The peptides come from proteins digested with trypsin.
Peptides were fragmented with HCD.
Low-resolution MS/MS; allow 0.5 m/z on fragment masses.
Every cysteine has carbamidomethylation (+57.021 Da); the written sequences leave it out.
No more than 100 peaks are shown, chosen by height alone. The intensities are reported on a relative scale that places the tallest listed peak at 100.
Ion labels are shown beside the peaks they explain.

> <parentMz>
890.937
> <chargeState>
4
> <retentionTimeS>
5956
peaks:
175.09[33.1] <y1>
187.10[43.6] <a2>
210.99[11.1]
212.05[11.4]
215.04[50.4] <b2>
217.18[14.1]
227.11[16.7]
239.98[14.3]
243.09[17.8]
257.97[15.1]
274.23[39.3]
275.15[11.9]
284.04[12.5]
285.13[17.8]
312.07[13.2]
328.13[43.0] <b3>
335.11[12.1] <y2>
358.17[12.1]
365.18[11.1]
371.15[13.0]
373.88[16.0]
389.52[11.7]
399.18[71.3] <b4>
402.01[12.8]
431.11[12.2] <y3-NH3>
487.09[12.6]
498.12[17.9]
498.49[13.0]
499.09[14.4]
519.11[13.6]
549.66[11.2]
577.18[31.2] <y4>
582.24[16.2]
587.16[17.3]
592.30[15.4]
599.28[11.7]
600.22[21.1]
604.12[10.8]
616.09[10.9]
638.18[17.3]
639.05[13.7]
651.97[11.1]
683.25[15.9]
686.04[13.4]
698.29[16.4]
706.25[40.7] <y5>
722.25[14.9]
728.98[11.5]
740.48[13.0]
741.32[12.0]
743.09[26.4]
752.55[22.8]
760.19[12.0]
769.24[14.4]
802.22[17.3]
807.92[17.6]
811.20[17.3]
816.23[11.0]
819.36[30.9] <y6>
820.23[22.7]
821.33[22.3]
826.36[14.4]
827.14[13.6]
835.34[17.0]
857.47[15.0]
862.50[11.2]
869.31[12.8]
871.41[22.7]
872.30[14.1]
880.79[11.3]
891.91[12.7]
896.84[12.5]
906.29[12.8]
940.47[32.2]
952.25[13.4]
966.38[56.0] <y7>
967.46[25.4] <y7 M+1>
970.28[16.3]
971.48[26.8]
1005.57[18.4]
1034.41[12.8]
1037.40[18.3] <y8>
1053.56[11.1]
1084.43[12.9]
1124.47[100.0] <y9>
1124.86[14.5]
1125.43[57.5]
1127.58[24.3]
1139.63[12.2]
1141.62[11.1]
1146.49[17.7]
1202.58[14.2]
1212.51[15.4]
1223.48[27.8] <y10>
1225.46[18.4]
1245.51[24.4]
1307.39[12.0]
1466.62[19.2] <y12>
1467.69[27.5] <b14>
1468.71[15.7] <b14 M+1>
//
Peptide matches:
* DVLAVIEKPTGSEQPAGCLEN(+0.98)QVSAFLEEICR - weak
* DVLAVIEKPTGSEQPAGCLENQ(+0.98)VSAFLEEICR - very weak
* DVLAVIEKPTGSEQ(+0.98)PAGCLENQVSAFLEEICR - very weak
Same sequence; the site is what is uncertain.